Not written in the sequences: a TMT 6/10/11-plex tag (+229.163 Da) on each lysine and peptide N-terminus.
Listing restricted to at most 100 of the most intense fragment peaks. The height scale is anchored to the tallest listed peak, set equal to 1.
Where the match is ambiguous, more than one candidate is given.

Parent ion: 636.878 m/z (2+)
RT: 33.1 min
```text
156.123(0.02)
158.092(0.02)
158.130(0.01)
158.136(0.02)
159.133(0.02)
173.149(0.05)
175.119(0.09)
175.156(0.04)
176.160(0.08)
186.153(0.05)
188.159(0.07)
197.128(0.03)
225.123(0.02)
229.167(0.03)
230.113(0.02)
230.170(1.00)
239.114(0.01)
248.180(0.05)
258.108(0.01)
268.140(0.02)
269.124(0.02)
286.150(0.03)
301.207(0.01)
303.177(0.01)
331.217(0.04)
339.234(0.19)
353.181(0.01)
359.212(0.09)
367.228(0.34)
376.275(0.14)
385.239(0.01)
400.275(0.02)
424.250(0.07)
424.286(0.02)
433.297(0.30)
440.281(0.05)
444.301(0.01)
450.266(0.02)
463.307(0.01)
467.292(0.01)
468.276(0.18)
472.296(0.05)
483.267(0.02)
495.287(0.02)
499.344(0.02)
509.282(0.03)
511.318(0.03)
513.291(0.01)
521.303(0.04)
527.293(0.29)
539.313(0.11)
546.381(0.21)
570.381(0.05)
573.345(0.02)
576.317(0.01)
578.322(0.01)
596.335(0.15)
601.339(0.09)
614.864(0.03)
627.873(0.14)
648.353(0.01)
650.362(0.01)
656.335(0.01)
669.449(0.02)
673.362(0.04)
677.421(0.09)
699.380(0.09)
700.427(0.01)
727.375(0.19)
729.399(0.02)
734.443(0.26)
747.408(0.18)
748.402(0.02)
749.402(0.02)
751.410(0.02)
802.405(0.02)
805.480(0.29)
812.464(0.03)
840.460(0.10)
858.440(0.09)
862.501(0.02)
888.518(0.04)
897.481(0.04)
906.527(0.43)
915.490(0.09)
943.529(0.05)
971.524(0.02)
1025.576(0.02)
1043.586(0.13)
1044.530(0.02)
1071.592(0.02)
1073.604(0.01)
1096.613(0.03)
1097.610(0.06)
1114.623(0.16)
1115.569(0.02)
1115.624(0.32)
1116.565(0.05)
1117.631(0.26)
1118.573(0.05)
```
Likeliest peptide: HTAGMLGK
Confidence in the match: confident, 99%
Modified residues: only the fixed ones
Molecular formula: C50[13C]8H99N13[15N]2O14S
Calculated monoisotopic mass: 1271.7426 Da
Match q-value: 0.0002
Ion assignments: y(1) (376.275), y(2) (433.297), y(3) (546.381), y(4) (677.421), y(5) (734.443), y(6) (805.480), y(7) (906.527), b(1) (367.228), b(2) (468.276), b(3) (539.313), b(4) (596.335), b(5) (727.375), b(6) (840.460), b(7) (897.481), y(5)-NH3^2 (359.212), y(7)-H2O (888.518), b(2)-H2O (450.266), b(3)-H2O (521.303), b(4)-H2O (578.322), a(1) (339.234), a(2) (440.281), a(3) (511.318), a(5) (699.380), a(6) (812.464), parent-H2O^2 (627.873), internal-TAG (230.113), tag ion (230.170)

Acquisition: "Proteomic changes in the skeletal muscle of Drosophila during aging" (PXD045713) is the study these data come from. Sample from Drosophila melanogaster. The sample: run type: fraction series; strain: w1118; material: thorax (skeletal muscle), male; mixed conditions: age 1 week and 8 weeks; fraction: 1. Enzymatic digestion was performed using trypsin. The spectra come from Orbitrap Fusion, and fragmentation was by HCD.